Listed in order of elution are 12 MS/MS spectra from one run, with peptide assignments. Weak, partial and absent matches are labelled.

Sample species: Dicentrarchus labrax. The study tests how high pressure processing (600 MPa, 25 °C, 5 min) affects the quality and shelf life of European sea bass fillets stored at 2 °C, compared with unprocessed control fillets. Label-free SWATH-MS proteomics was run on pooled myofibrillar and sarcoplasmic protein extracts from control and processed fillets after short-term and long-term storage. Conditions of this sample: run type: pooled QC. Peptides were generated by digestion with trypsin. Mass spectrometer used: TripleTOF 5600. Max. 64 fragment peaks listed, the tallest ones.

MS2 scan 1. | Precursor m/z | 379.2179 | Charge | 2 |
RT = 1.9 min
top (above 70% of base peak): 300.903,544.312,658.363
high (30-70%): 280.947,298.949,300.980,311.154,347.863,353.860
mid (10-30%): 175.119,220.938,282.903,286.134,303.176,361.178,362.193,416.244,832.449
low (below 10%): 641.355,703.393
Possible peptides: unidentified

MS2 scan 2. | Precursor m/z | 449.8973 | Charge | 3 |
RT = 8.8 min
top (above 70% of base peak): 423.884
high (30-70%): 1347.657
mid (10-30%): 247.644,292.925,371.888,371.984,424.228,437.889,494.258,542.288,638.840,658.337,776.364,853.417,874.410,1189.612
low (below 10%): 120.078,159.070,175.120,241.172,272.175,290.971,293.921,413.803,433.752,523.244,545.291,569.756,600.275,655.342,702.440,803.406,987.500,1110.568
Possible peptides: no confident match

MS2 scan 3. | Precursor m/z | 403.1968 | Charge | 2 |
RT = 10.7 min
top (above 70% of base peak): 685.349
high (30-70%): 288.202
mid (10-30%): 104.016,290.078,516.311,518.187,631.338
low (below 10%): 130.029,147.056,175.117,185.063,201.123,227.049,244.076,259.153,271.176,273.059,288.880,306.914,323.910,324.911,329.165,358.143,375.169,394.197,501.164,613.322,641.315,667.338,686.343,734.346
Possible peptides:
1. AMDAELR 25%
2. anything else 75%
Identified fragments:
* 175.117 = y1
* 271.176 = y2-NH3
* 288.202 = y2
* 394.197 = prec-H2O²⁺
* 518.187 = b5
* 734.346 = y6

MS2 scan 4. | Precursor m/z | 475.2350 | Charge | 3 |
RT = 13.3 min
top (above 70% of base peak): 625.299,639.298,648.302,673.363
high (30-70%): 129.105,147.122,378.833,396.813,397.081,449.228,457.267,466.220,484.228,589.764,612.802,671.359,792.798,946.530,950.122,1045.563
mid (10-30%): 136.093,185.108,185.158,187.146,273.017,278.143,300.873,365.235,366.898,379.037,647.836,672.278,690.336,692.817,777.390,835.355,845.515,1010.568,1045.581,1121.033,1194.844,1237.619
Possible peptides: none found

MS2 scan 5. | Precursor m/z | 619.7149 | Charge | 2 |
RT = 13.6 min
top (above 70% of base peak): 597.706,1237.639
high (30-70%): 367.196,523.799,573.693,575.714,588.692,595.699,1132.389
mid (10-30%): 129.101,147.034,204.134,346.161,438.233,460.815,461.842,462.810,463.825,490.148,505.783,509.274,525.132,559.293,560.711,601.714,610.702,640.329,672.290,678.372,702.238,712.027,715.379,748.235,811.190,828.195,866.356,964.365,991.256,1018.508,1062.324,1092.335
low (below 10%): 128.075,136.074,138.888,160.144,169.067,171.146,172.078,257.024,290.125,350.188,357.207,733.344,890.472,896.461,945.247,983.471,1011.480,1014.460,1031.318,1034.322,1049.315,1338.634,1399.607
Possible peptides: unidentified

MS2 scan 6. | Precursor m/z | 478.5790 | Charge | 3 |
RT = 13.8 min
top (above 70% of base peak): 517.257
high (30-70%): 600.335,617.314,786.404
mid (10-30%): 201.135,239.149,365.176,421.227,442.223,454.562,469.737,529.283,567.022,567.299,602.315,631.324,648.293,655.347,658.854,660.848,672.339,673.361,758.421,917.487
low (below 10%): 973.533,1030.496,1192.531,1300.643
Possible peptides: no reliable match

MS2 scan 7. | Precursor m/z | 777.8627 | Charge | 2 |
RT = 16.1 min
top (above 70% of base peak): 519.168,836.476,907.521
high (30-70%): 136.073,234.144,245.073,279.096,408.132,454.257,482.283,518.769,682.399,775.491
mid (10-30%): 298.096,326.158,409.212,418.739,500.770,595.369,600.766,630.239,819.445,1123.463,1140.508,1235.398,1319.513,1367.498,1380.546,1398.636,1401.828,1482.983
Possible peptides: unidentified

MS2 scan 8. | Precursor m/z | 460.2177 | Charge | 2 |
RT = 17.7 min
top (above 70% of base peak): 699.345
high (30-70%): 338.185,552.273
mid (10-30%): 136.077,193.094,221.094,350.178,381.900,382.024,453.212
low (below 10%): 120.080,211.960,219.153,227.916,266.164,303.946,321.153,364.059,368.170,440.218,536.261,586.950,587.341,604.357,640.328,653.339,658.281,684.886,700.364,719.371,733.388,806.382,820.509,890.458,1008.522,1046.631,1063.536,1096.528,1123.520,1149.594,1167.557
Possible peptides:
1. GYFVDYR 75%
2. anything else 25%
Identified fragments:
* 120.080 = F immonium
* 136.077 = Y immonium
* 193.094 = a2
* 221.094 = b2
* 321.153 = y2-NH3
* 338.185 = y2
* 350.178 = y5²⁺
* 453.212 = y3
* 552.273 = y4
* 699.345 = y5

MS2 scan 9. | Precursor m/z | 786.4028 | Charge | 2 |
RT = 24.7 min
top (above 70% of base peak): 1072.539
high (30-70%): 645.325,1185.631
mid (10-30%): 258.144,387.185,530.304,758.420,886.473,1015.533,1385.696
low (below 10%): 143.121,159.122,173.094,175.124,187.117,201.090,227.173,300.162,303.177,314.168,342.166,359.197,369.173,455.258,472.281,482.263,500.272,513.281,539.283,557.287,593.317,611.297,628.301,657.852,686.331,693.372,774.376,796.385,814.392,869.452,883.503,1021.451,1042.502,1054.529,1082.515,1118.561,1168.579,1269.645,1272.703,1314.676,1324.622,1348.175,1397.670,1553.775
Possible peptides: unknown

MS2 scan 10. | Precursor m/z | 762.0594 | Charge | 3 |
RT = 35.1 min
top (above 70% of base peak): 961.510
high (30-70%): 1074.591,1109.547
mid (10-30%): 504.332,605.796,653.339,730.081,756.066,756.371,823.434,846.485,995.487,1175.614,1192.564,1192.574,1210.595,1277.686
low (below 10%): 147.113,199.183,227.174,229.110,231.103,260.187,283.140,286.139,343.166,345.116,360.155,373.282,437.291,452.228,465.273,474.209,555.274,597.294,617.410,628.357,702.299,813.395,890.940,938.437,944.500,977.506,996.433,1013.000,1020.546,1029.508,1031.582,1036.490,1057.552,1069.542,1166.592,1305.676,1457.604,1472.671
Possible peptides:
1. IITHPNFNGNTLDNDIMLIK at M+1 90%
Identified fragments:
* 147.113 = y1
* 199.183 = a2
* 227.174 = b2
* 373.282 = y3
* 437.291 = a4
* 465.273 = b4
* 617.410 = y5
* 653.339 = b12-NH3²⁺
* 756.066 = prec-NH3³⁺
* 823.434 = b7
* 846.485 = y7
* 961.510 = y8
* 1057.552 = y9-NH3
* 1074.591 = y9
* 1175.614 = y10
* 1192.574 = b11-NH3
* 1305.676 = b12-NH3

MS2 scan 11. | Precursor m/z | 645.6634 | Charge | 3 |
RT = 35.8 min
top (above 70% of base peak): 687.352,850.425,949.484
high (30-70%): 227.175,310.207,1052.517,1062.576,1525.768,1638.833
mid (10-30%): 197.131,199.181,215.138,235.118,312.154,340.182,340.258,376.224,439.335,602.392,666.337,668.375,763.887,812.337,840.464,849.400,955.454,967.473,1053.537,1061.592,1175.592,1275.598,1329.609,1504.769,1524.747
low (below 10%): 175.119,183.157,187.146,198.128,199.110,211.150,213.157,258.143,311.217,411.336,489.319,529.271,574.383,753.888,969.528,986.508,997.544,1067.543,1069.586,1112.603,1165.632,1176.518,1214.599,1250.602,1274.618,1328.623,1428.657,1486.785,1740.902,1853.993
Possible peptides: unknown
A peptide near this m/z would explain some peaks: LLIVYPWTQR, charge 2, m/z 644.87; its peaks: y1 175.119, b2 227.175, b3 340.258, b5 602.392, y5 687.352, y6 850.425, y7 949.484, y8 1062.576

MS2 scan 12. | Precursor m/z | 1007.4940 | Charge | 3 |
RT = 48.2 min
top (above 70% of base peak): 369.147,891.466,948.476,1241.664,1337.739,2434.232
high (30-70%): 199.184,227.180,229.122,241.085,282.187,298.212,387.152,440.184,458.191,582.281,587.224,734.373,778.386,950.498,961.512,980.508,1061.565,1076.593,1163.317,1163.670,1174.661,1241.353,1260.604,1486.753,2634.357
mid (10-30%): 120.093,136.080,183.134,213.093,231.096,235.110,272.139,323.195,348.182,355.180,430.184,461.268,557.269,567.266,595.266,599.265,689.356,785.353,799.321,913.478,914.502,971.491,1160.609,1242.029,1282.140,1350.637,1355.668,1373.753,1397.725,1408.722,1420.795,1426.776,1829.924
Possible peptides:
1. EEQAEPDGTEVADKIAYLLGLNSADMLK 90%
Identified fragments:
* 229.122 = int(EV)
* 231.096 = a2
* 235.110 = int(AY)
* 241.085 = b2-H2O
* 369.147 = b3-H2O
* 387.152 = b3
* 440.184 = b4-H2O
* 458.191 = b4
* 587.224 = b5
* 778.386 = y7
* 799.321 = b7
* 891.466 = y8
* 948.476 = y9
* 1061.565 = y10
* 1160.609 = y22-NH3²⁺
* 1174.661 = y11
* 1282.140 = y24²⁺
* 1337.739 = y12
* 2434.232 = y23
* 2634.357 = y25